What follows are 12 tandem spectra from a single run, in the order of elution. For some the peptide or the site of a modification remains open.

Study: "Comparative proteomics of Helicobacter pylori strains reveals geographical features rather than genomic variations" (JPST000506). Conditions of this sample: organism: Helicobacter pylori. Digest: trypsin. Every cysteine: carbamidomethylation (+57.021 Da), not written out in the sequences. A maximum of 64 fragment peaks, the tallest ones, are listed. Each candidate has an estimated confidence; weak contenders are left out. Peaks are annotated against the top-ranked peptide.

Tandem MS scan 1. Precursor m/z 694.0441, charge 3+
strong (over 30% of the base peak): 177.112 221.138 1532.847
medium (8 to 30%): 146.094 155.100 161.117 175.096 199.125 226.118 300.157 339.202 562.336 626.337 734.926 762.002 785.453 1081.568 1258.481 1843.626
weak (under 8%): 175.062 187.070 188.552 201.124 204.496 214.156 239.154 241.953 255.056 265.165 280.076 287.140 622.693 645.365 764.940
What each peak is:
  626.337 y5
  1081.568 y9
  1532.847 y13
  187.070 b2 +AD
  300.157 b3 +L
  562.336 y5-CH4SO
  645.365 y11-H2O++
  339.202 int. PQL
Sequence: ADLFTPQLINEVIGM(+15.99)FKK
Match probability: 90%
Runners-up: none found
Calculated mass: 2079.1074 Da; Protein match: Ribonucleoside-diphosphate reductase subunit beta (nrdB, P55983); Organism: Helicobacter pylori; Measured neutral mass: 2079.110 Da

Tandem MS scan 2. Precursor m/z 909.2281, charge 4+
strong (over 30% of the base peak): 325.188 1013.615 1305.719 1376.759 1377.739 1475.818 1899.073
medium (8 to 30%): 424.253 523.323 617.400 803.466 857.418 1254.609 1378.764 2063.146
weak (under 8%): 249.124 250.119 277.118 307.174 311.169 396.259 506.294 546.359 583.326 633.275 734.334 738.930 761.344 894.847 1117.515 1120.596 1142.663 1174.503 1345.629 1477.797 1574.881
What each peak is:
  546.359 y5
  617.400 y6 +A
  803.466 y7 +W
  1013.615 y9 +PI
  1142.663 y10 +E
  1305.719 y11 +Y
  1376.759 y12 +A
  1475.818 y13 +V
  1574.881 y14 +V
  1899.073 y17 +PNL
  277.118 b2 +EF
  761.344 b6
  1117.515 b9 +LEN
  1345.629 b11 +ID
  249.124 a2
  325.188 int. PNL
  424.253 int. PNLV
  523.323 int. PNLVV
Sequence: EFLNEQLENIDLNYPNLVVAYEPIWAIGTKK
Match probability: 90%
Runners-up: none found
Calculated mass: 3632.8767 Da; Protein match: Triosephosphate isomerase (tpiA, A0ABD7CBL9); Organism: Helicobacter pylori; Measured neutral mass: 3632.883 Da

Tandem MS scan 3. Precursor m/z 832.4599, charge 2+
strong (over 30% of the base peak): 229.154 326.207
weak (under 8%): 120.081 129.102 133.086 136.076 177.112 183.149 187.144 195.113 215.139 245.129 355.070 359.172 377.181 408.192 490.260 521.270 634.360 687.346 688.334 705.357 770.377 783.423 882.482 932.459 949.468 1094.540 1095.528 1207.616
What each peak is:
  229.154 y2 +PI
  326.207 y3 +P
  377.181 b3 +FTQ
  490.260 b4 +L
  705.357 b6 +NT
  949.468 b8 +PF
  359.172 b3-H2O
  687.346 b6-H2O
  688.334 b6-NH3
  932.459 b8-NH3
  1207.616 b10-H2O
  195.113 int. PP
  245.129 int. PF
  408.192 int. PFY
  634.360 int. PFYIL
  120.081 immonium F
  136.076 immonium Y
Sequence: FTQLNTPFYILPPI
Match probability: 90%
Runners-up: none found
Calculated mass: 1662.9021 Da; Measured neutral mass: 1662.905 Da

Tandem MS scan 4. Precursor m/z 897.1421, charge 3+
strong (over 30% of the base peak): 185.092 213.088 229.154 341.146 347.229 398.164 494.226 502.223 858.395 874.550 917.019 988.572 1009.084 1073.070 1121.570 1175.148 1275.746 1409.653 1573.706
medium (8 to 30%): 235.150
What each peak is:
  347.229 y3 +SLK
  874.550 y8
  988.572 y9 +N
  1175.148 y22++
  213.088 b2 +DP
  341.146 b3 +Q
  398.164 b4 +G
  858.395 b8
  185.092 a2
Sequence: DPQGFEALIDSEIGTKNPLGFISLK
Match probability: 90%
Runners-up: none found
Calculated mass: 2688.4010 Da; Protein match: Membrane protein insertase YidC (yidC, O25989); Organism: Helicobacter pylori; Measured neutral mass: 2688.404 Da

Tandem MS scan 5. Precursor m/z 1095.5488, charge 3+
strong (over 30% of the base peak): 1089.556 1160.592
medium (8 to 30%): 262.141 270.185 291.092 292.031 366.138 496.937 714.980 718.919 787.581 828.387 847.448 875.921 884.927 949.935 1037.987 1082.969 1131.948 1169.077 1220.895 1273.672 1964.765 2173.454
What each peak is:
  262.141 y2 +DK
  847.448 y8
  1089.556 y10 +NQ
  1160.592 y11 +A
  1273.672 y12 +L
  949.935 b17++
  875.921 b16-NH3++
Sequence: IETQTESNAHTLIEEAMLLANQSSANLLDK
Match probability: 60%
Runners-up: none found
Measured neutral mass: 3283.625 Da

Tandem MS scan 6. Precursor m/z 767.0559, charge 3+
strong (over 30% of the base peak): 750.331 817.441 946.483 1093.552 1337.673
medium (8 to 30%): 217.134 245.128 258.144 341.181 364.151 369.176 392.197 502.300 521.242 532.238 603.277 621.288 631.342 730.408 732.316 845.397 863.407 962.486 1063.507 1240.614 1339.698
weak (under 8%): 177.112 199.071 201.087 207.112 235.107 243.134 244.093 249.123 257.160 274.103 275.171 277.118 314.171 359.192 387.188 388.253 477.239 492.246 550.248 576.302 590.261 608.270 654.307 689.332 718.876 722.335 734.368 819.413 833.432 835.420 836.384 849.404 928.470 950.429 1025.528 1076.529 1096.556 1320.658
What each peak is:
  275.171 y2 +QK
  388.253 y3 +I
  502.300 y4 +N
  631.342 y5 +E
  730.408 y6 +V
  817.441 y7 +S
  946.483 y8 +E
  1093.552 y9 +F
  1240.614 y10 +F
  1337.673 y11 +P
  718.876 y12++ +V
  274.103 b3 +ESG
  387.188 b4 +I
  550.248 b5 +Y
  621.288 b6 +A
  750.331 b7 +E
  863.407 b8 +I
  962.486 b9 +V
  257.160 y2-H2O
  258.144 y2-NH3
  928.470 y8-H2O
  1076.529 y9-NH3
  1320.658 y11-NH3
  199.071 b2-H2O
  369.176 b4-H2O
  532.238 b5-H2O
  603.277 b6-H2O
  732.316 b7-H2O
  845.397 b8-H2O
  359.192 a4
  722.335 a7
  835.420 a8
  201.087 int. AE
  207.112 int. YA-CO
  217.134 int. PF-CO
  235.107 int. YA
  243.134 int. EI
  244.093 int. EN
  245.128 int. PF
  249.123 int. FE-CO
  277.118 int. FE
  314.171 int. AEI
  364.151 int. YAE
  392.197 int. PFF
  521.242 int. PFFE
  608.270 int. PFFES
Sequence: ESGIYAEIVPFFESVENIQK
Match probability: 99%
Runners-up: none found
Calculated mass: 2298.1420 Da; Protein match: GMP synthase [glutamine-hydrolyzing] (guaA, Q9ZKG4); Organism: Helicobacter pylori; Measured neutral mass: 2298.146 Da

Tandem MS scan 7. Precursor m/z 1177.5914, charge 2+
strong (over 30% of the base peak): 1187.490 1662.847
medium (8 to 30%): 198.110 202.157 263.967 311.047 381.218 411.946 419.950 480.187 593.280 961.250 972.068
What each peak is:
  1662.847 y14
  480.187 b4
  593.280 b5 +I
Sequence: MYQGIVPIEMLQFDISNLKD
Match probability: 60%
Runners-up: none found
Measured neutral mass: 2353.168 Da

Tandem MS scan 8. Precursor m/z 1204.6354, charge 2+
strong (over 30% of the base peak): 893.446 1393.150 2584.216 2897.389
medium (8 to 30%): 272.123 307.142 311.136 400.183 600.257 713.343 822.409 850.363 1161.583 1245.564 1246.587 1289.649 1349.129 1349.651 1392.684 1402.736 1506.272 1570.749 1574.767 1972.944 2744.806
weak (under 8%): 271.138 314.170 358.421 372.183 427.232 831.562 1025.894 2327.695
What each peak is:
  1161.583 y11
  1289.649 y12 +Q
  1402.736 y13 +I
  822.409 b7
  893.446 b8 +A
Sequence: (-17.03)-QNIQLNQALIQSLENAQGLMAK
Match probability: 60%
Runners-up: none found
Measured neutral mass: 2407.256 Da

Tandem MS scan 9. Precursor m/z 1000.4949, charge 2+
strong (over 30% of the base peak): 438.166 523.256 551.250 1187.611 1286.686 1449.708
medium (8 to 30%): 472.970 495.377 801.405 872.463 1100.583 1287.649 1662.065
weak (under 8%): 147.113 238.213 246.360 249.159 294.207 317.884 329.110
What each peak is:
  147.113 y1 +K
  872.463 y8
  1100.583 y10 +EV
  1187.611 y11 +S
  1286.686 y12 +V
  438.166 b3 +(-17.03)-QYY
  551.250 b4 +I
  523.256 a4
Sequence: (-17.03)-QYYIYVSEVAEHFAGLK
Match probability: 90%
Runners-up: none found
Calculated mass: 1998.9727 Da; Protein match: Heme oxygenase HugZ (hugZ, O25087); Organism: Helicobacter pylori; Measured neutral mass: 1998.975 Da

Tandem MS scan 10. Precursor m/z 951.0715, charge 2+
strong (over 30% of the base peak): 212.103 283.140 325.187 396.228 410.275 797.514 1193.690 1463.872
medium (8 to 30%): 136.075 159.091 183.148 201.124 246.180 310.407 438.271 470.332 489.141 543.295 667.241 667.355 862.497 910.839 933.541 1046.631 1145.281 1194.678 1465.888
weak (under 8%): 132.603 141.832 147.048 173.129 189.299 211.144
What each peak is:
  246.180 y2 +VK
  797.514 y7
  1463.872 y13
  211.144 b2 +IP
  325.187 b3 +N
  438.271 b4 +L
  183.148 a2
  410.275 a4
Sequence: IPNLPIDLDIPILLDVK
Match probability: 90%
Runners-up: none found
Calculated mass: 1900.1285 Da; Protein match: Flagellar hook-associated protein FlgL (flgL, A0A377RKN8); Organism: Helicobacter pylori; Measured neutral mass: 1900.128 Da
Likely co-fragmented peptide: SLLPNAIFIAFSGTPLLK [z=2] - b2 201.124, y4 470.332, y8 862.497, y9 933.541, y10 1046.631, y11 1193.690

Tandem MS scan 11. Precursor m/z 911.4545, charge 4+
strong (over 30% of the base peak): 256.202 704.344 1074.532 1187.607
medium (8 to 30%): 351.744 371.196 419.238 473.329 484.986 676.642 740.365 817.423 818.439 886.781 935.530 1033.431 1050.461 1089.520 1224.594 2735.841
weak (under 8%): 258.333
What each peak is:
  419.238 y3 +PFR
  704.344 y6 +GNN
  817.423 y7 +L
  1074.532 y9 +QE
  1187.607 y10 +I
  1050.461 b10
  1033.431 b10-NH3
Sequence: TSAADFNNQTPQINQAQNLANTLIQELGNNPFR
Match probability: 60%
Runners-up: none found
Measured neutral mass: 3641.789 Da

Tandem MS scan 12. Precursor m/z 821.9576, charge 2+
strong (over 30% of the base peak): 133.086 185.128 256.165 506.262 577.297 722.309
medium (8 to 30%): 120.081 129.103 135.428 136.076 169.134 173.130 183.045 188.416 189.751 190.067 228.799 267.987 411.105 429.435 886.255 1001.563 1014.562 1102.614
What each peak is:
  506.262 y4
  577.297 y5 +A
  1102.614 y10
  185.128 b2 +IA
  256.165 b3 +A
  129.103 y1-H2O
  120.081 immonium F
Sequence: IAAEGVIALEVAPDFK
Match probability: 90%
Runners-up: none found
Calculated mass: 1641.8978 Da; Protein match: Elongation factor Ts (tsf, A0AAE7P6B7); Organism: Helicobacter pylori; Measured neutral mass: 1641.901 Da